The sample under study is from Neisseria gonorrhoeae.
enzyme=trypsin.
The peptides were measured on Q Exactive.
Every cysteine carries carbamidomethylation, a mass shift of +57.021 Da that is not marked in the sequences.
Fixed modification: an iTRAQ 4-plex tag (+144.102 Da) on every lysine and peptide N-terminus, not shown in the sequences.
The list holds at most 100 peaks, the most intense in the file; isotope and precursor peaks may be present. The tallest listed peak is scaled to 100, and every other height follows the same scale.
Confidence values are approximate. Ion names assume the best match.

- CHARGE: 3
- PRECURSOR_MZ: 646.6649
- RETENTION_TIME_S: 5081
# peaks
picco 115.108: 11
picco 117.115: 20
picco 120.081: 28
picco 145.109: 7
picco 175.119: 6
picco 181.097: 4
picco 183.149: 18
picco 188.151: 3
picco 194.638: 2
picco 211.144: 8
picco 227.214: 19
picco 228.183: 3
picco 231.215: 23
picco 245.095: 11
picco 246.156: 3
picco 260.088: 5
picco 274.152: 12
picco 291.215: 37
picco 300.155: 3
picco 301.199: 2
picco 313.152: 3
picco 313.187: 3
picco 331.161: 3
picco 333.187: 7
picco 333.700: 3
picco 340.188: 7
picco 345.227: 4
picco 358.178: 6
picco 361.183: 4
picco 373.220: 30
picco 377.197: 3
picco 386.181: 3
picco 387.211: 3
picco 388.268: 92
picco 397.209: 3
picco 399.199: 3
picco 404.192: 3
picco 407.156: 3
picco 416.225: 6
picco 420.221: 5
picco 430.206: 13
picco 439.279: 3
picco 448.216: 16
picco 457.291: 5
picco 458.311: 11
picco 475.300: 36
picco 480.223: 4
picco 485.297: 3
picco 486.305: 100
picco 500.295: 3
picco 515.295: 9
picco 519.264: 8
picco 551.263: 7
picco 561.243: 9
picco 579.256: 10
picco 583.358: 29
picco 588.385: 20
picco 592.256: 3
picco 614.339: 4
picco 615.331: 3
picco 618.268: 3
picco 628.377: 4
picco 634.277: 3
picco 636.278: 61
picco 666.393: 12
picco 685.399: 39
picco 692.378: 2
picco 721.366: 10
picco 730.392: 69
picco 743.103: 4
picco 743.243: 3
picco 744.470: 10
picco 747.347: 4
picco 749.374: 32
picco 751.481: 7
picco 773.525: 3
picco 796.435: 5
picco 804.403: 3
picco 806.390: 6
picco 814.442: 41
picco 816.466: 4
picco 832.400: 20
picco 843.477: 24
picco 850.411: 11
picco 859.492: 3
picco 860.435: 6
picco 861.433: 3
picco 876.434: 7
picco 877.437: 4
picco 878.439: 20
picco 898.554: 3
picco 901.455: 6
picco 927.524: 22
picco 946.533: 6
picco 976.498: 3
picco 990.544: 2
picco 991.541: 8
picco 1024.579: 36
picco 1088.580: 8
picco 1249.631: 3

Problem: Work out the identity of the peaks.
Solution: 636.278 b5+, 814.442 y8-CH4SO+, 685.399 y7-CH4SO+, 1024.579 y10-CH4SO+, 927.524 y9-CH4SO+, 117.115 tag reporter, 878.439 y8+, 832.400 b7-H2O+, 448.216 b3+, 430.206 b3-H2O+, 115.108 tag reporter, 850.411 b7+, 579.256 b4+, 515.295 y5-CH4SO+, 561.243 b4-H2O+, 1088.580 y10+, 145.109 cleaved tag, 551.263 a4+, 333.187 y3+, 340.188 PLE internal, 175.119 y1+, 416.225 y4-CH4SO+, 860.435 y8-H2O+, 420.221 a3+, 480.223 y4+, 361.183 b2+, 628.377 y6-CH4SO+, 618.268 b5-H2O+, 300.155 LEG internal, 397.209 PLEG internal, 861.433 y8-H2O+ 13C, 692.378 y6+

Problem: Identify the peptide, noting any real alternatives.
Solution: {"DTSMGLTPLEGLVM(ox)GTR": "firm"}
Further peaks fit a co-eluting peptide: EVLPM(ox)LFSDGVISPK, charge 3, m/z 646.03; its peaks: 291.215 y1+, 373.220 b2+, 388.268 y2+, 475.300 y3+, 486.305 b3+, 583.358 b4+, 588.385 y4+, 730.392 b5+, 744.470 y6+, 843.477 b6+, 946.533 y8+, 990.544 b7+, 1249.631 b10+